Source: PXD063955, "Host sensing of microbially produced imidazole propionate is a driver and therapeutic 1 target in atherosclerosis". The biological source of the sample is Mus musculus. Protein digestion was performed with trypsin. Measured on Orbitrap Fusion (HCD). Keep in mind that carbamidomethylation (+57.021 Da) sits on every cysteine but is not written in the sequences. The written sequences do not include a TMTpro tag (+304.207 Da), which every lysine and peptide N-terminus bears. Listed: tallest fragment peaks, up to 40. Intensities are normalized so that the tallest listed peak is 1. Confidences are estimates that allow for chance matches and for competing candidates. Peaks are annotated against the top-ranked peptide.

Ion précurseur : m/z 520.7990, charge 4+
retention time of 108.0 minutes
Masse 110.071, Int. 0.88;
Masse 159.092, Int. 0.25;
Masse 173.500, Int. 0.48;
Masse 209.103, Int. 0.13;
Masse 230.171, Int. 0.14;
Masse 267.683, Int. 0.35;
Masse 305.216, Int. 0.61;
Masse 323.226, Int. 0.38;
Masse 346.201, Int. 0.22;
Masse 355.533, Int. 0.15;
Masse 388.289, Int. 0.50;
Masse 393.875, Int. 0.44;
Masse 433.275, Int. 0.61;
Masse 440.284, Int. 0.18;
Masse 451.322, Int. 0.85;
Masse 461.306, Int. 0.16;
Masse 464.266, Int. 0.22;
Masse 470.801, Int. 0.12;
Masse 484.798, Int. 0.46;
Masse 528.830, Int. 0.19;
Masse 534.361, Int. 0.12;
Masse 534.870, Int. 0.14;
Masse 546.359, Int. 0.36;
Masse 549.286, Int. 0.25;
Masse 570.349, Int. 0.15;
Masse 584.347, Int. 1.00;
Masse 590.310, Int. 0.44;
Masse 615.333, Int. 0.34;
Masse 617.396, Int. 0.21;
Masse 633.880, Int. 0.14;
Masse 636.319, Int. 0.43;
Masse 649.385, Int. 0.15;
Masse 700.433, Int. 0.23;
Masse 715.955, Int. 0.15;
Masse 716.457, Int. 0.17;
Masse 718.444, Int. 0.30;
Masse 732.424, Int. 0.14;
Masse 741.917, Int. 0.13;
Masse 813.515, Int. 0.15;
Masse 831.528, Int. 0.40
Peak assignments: immonium H = 110.071 | internal HA = 209.103 | cleaved tag = 305.216 | b1 = 433.275 | y1 = 451.322 | b6++ = 484.798 | y2-CH4SO = 534.361 | b2 = 546.359 | b8++ = 584.347 | b3 = 617.396 | b9++ = 633.880 | y3-CH4SO = 649.385 | b4-H2O = 700.433 | b4 = 718.444 | b11++ = 741.917 | b5-H2O = 813.515 | b5 = 831.528
Sequence: QIATLHAQVTDM(+15.99)K
How sure: confident, 99%
PTMs: oxidation on M12
Precursor mass error: +1.2 ppm
Intensity explained: 53%
Cleavages seen: 10 of 12
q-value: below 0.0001
Observed mass: 2079.167 Da